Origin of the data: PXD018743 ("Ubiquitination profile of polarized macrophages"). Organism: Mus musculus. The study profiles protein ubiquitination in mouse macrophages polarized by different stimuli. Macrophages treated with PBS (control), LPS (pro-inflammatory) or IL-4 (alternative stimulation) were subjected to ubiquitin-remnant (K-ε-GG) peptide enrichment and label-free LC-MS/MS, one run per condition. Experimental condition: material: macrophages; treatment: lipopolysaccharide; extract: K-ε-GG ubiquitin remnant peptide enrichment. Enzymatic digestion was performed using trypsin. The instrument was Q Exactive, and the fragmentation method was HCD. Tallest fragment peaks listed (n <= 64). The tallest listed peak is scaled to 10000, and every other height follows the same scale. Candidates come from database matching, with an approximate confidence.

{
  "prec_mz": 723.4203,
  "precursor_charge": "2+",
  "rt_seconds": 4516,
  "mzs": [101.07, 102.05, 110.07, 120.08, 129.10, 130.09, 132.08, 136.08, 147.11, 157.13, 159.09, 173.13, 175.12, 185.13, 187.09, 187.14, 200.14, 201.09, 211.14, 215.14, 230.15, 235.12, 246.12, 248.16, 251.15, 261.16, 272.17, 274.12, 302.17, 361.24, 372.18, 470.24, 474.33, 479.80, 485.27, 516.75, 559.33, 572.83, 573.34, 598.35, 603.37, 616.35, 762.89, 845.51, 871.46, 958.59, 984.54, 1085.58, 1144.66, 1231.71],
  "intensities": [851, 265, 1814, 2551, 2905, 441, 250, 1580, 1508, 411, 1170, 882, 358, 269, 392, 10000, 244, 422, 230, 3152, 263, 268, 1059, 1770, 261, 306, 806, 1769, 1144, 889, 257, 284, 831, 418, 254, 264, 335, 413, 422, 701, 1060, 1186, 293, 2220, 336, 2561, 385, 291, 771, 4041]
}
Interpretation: TISWLK[+114.0429]ELITK
Chance of being right: 99%
Next best: none found
PTMs: a diglycine remnant of ubiquitin on K6; Chemical formula: C67H112N16O19; Theoretical neutral mass: 1444.8290 Da; Intensity explained: 75%; Bonds covered: 9 of 10; Measured neutral mass: 1444.826 Da; Order not shown by the fragments: T1-I2
Fragment annotation: 147.11 (y(1)+) | 248.16 (y(2)+) | 361.24 (y(3)+) | 474.33 (y(4)+) | 603.37 (y(5)+) | 845.51 (y(6)+) | 958.59 (y(7)+) | 479.80 (y(7)++) | 1144.66 (y(8)+) | 572.83 (y(8)++) | 1231.71 (y(9)+) | 616.35 (y(9)++) | 215.14 (b(2)+) | 302.17 (b(3)+) | 1085.58 (b(8)+) | 129.10 (y(1)-H2O+) | 130.09 (y(1)-NH3+) | 230.15 (y(2)-H2O+) | 470.24 (b(4)-H2O+) | 187.14 (a(2)+) | 246.12 (SW-CO internal) | 274.12 (SW internal) | 372.18 (K[+114.0429]E internal) | 598.35 (LK[+114.0429]EL internal) | 102.05 (imm. E) | 159.09 (imm. W) | 573.34 (y(8)++ M+1)